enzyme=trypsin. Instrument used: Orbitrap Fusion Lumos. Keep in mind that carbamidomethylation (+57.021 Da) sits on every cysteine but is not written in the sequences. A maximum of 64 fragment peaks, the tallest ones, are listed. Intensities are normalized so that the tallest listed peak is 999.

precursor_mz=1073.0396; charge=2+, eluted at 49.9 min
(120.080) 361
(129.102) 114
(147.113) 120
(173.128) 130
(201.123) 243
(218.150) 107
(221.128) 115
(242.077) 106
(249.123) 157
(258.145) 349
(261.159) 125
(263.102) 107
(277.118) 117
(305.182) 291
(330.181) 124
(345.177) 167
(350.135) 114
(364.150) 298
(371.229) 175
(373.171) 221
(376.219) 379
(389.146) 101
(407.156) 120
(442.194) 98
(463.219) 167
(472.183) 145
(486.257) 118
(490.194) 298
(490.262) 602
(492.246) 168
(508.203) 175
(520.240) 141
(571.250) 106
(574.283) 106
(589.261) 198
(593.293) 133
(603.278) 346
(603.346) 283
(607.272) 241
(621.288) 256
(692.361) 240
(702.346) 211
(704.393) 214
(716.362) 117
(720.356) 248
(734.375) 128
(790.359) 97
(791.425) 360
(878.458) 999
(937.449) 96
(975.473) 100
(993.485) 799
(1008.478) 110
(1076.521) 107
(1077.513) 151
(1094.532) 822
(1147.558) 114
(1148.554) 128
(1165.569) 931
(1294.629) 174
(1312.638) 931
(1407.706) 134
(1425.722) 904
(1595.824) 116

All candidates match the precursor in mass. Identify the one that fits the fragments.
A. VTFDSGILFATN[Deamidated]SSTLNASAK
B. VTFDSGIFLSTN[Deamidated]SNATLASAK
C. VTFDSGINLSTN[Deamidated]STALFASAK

A, which is VTFDSGILFATN[Deamidated]SSTLNASAK.

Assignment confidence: confident
Ions assigned:
120.080 imm(F)
129.102 y1-H2O
147.113 y1
173.128 a2
201.123 b2
218.150 y2
221.128 internal TF-CO
249.123 internal TF
258.145 internal SGI
261.159 internal LF
263.102 internal FD
305.182 y3
330.181 b3-H2O
350.135 internal FDS
364.150 internal TFD
371.229 internal SGIL
373.171 internal DSGI
376.219 y4
407.156 internal FDSG
463.219 b4
490.262 y5
574.283 y12-H2O^2
589.261 b6-H2O
603.346 y6
607.272 b6
692.361 a7
702.346 b7-H2O
704.393 y7
720.356 b7
791.425 y8
878.458 y9
975.473 y10-H2O
993.485 y10
1076.521 y11-H2O
1077.513 y11-NH3
1094.532 y11
1147.558 y12-H2O
1148.554 y12-H2O 13C
1165.569 y12
1294.629 y13-H2O
1312.638 y13
1407.706 y14-H2O
1425.722 y14
1595.824 y16